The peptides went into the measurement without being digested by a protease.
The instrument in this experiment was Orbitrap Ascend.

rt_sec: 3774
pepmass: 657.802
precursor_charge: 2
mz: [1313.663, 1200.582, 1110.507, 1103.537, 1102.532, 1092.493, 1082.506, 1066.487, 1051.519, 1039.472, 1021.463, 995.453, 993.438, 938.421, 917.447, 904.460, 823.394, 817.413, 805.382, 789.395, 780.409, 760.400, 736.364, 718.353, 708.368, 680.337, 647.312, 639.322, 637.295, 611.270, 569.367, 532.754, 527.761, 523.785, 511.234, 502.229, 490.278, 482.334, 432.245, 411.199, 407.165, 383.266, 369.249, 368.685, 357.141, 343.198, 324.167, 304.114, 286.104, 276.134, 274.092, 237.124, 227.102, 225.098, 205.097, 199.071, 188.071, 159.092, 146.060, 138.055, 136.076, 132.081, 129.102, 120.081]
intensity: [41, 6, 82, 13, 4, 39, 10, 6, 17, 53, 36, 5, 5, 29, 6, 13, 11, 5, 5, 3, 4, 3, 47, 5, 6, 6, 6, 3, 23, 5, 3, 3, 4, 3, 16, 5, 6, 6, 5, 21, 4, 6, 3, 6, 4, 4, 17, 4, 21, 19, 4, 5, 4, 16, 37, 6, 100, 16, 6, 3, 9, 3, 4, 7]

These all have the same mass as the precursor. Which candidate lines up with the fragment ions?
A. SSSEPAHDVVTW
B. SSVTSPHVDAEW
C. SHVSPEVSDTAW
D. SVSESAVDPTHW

Answer: C
Ion types: b and y; matched: 2 for A, 2 for B, 12 for C and 2 for D.

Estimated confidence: 99%
Annotated peaks: 1110.507 -> b11; 1039.472 -> b10; 736.364 -> b7; 1092.493 -> b11-H2O; 205.097 -> y1; 1021.463 -> b10-H2O; 938.421 -> b9; 637.295 -> b6; 411.199 -> b4; 286.104 -> internal SDT-H2O; 276.134 -> y2; 324.167 -> b3; 511.234 -> b10-H2O++; 159.092 -> immonium W; 225.098 -> b2; 823.394 -> b8; 1082.506 -> a11; 708.368 -> a7; 368.685 -> b7++; 718.353 -> b7-H2O; 805.382 -> b8-H2O; 227.102 -> internal PE; 304.114 -> internal SDT